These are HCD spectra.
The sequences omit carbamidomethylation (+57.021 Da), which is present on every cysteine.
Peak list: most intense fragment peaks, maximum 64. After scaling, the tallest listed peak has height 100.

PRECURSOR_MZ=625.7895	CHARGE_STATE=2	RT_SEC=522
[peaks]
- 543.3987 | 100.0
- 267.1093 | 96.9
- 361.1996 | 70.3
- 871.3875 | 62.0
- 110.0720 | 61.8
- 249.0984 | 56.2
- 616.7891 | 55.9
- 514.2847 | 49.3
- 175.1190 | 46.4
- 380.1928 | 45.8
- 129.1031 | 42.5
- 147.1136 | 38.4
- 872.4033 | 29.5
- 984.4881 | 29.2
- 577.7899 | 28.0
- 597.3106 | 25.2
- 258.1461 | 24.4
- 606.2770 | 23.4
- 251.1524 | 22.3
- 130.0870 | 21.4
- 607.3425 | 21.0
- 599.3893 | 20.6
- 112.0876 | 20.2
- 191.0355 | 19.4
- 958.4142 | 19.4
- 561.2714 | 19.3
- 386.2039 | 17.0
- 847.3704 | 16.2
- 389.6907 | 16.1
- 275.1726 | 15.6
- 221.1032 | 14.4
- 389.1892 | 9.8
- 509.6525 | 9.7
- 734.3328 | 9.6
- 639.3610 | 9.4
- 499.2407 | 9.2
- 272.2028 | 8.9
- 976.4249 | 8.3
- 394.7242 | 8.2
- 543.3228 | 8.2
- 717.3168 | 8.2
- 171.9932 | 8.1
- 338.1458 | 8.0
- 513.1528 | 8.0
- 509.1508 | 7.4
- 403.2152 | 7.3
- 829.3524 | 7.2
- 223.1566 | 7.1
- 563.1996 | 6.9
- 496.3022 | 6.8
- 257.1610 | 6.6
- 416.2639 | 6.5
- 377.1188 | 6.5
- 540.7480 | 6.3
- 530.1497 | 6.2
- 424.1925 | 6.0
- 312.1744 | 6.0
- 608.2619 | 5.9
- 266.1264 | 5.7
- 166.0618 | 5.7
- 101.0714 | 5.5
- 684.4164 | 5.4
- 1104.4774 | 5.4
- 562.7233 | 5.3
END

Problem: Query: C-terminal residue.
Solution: Lysine (K).

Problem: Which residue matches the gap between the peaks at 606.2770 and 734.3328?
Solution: Measured gap 128.0558 versus residue mass 128.0586: a match to glutamine (Q).

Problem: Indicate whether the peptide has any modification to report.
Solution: No, there is none to report.

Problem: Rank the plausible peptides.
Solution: EHIHQSDEQK 0.99

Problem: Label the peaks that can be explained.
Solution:
101.0714	immonium Q
110.0720	immonium H
129.1031	y1-H2O+
130.0870	y1-NH3+
147.1136	y1+
223.1566	HI-CO internal
249.0984	b2-H2O+
251.1524	HI internal
257.1610	y2-H2O+
258.1461	y2-NH3+
266.1264	HQ internal
267.1093	b2+
275.1726	y2+
380.1928	b3+
386.2039	y3-H2O+
424.1925	b7++
499.2407	b4-H2O+
561.2714	y9++
606.2770	y5+
616.7891	precursor-H2O++
717.3168	y6-NH3+
734.3328	y6+
829.3524	b7-H2O+
847.3704	b7+
871.3875	y7+
958.4142	b8-H2O+
976.4249	b8+
984.4881	y8+
1104.4774	b9+

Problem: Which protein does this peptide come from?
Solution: Ubiquitin carboxyl-terminal hydrolase 53 (USP53, Q70EK8), residues 809 to 818.

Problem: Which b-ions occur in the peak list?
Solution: b2, b3, b7, b8 and b9.

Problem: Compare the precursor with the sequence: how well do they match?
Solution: Computed m/z 625.7916, giving -3.4 ppm error.